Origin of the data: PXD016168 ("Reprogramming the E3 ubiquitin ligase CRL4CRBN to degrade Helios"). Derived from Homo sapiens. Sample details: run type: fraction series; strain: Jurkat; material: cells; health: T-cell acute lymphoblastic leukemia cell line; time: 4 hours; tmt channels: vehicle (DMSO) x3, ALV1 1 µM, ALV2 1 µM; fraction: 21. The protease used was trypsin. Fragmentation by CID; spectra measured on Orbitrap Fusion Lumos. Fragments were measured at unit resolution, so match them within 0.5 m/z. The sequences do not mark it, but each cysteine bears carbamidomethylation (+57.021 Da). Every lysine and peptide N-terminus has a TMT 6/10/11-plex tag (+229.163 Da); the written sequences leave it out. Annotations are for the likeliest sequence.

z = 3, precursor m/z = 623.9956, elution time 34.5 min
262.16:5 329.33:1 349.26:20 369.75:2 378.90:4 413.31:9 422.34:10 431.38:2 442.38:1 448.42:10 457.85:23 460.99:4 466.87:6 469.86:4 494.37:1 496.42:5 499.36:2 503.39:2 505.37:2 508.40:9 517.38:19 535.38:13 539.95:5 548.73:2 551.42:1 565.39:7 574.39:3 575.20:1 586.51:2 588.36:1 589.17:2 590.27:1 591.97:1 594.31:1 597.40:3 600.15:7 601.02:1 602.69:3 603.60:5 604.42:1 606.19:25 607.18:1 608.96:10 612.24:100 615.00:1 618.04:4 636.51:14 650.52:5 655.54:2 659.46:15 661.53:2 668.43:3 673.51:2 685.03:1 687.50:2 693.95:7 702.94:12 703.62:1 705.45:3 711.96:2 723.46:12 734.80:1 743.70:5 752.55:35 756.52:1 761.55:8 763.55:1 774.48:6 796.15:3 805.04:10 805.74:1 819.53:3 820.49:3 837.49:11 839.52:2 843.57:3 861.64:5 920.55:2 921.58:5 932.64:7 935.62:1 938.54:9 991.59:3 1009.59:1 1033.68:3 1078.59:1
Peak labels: 262.16 y2; 349.26 y3; 448.42 y4; 535.38 y5; 636.51 y6; 723.46 y7; 837.49 y8; 938.54 y9; 469.86 y9 2+; 1009.59 y10; 586.51 b4; 673.51 b5; 774.48 b6; 861.64 b7; 932.64 b8; 466.87 b8 2+; 1033.68 b9; 574.39 b10 2+; 668.43 b12 2+; 761.55 b14 2+; 805.04 b15 2+; 705.45 y7-H2O; 819.53 y8-H2O; 820.49 y8-NH3; 920.55 y9-H2O; 991.59 y10-H2O; 843.57 b7-H2O; 457.85 b8-H2O 2+; 508.40 b9-H2O 2+; 565.39 b10-H2O 2+; 608.96 b11-H2O 2+; 659.46 b12-H2O 2+; 702.94 b13-H2O 2+; 752.55 b14-H2O 2+; 839.52 b16-H2O 2+; 517.38 b9 2+ or y5-H2O
Possible identities:
#1 VLGSSTSATNSTSVSSR [0.99]
Precursor error: +0.4 ppm; Matched intensity: 54%; Bond coverage: 12 of 16; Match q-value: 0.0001; From protein: PCNA-associated factor (PCLAF, Q15004); Protein positions: 25-41; Protein's organism: Homo sapiens; Neutral mass: 1868.965 Da; Order taken from the database: V1-S4, S16-R17